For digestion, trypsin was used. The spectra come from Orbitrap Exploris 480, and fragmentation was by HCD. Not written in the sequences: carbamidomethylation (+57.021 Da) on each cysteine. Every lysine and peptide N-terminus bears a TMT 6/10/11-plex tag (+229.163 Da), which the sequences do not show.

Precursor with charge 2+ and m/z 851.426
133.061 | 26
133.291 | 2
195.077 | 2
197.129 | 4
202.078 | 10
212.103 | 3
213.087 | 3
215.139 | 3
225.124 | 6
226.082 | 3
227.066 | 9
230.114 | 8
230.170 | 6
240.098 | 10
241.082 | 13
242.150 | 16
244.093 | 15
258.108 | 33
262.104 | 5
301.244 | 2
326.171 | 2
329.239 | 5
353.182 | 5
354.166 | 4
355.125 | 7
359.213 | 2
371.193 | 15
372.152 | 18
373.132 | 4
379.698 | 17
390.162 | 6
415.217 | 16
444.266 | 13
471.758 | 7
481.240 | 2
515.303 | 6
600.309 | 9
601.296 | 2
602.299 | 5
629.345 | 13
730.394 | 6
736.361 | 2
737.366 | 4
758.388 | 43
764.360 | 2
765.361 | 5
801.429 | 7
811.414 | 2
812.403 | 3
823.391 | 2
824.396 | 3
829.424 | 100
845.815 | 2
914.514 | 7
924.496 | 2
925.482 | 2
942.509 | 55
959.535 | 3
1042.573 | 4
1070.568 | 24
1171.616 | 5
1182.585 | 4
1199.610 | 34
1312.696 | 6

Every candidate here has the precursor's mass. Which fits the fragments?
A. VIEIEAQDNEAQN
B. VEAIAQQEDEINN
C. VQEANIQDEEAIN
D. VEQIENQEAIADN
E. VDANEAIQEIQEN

Select E (VDANEAIQEIQEN).

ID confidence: very high, 99%
Ion assignments: 133.061 [y_1 +N] | 262.104 [y_2 +E] | 390.162 [y_3 +Q] | 329.239 [b_1 +V] | 444.266 [b_2 +D] | 515.303 [b_3 +A] | 629.345 [b_4 +N] | 758.388 [b_5 +E] | 829.424 [b_6 +A] | 942.509 [b_7 +I] | 1070.568 [b_8 +Q] | 1199.610 [b_9 +E] | 1312.696 [b_10 +I] | 244.093 [y_2-H2O] | 372.152 [y_3-H2O] | 373.132 [y_3-NH3] | 811.414 [b_6-H2O] | 812.403 [b_6-NH3] | 924.496 [b_7-H2O] | 925.482 [b_7-NH3] | 1182.585 [b_9-NH3] | 301.244 [a_1] | 730.394 [a_5] | 801.429 [a_6] | 914.514 [a_7] | 1042.573 [a_8] | 1171.616 [a_9] | 230.114 [internal-QE-CO] | 240.098 [internal-QE-H2O] | 242.150 [internal-IQ] | 258.108 [internal-QE] | 353.182 [internal-IQE-H2O] | 371.193 [internal-IQE] | 230.170 [tag ion]